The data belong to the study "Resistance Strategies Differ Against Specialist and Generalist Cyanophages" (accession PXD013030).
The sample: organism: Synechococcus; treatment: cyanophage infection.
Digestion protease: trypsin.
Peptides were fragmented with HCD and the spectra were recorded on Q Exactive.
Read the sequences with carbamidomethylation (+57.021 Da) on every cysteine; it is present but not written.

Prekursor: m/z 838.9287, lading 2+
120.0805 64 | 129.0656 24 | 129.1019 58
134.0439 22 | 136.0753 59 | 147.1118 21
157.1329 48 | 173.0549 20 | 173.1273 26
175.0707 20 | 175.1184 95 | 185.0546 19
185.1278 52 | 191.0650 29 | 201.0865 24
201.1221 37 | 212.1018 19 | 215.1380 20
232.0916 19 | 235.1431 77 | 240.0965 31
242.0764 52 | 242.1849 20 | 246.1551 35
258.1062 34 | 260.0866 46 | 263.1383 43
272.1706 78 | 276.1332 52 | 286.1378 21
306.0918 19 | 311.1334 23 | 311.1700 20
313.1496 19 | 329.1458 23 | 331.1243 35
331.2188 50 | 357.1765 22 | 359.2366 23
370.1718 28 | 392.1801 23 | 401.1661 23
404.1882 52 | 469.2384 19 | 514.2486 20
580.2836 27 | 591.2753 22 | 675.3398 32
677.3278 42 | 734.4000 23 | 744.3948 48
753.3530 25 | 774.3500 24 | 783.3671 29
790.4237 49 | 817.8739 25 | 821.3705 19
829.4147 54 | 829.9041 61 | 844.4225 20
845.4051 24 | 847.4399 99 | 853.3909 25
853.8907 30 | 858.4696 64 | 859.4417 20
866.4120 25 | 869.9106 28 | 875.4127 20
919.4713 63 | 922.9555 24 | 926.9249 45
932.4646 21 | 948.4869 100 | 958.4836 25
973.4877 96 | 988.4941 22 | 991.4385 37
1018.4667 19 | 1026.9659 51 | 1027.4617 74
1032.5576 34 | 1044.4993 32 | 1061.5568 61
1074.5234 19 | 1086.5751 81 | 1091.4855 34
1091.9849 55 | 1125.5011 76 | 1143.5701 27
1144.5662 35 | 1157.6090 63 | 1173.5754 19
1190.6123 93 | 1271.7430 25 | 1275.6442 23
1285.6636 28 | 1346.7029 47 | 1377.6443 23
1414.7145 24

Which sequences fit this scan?
YVEQALDGDEVVIAR (99%)

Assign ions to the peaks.
136.0753 [imm. Y] | 175.1184 [y1] | 235.1431 [a2] | 246.1551 [y2] | 263.1383 [b2] | 286.1378 [int. LDG] | 311.1334 [int. EQA-18] | 329.1458 [int. EQA] | 357.1765 [int. VEQ] | 359.2366 [y3] | 392.1801 [b3] | 401.1661 [int. LDGD] | 591.2753 [b5] | 858.4696 [y8] | 973.4877 [y9] | 991.4385 [b9] | 1086.5751 [y10] | 1157.6090 [y11] | 1285.6636 [y12] | 1414.7145 [y13]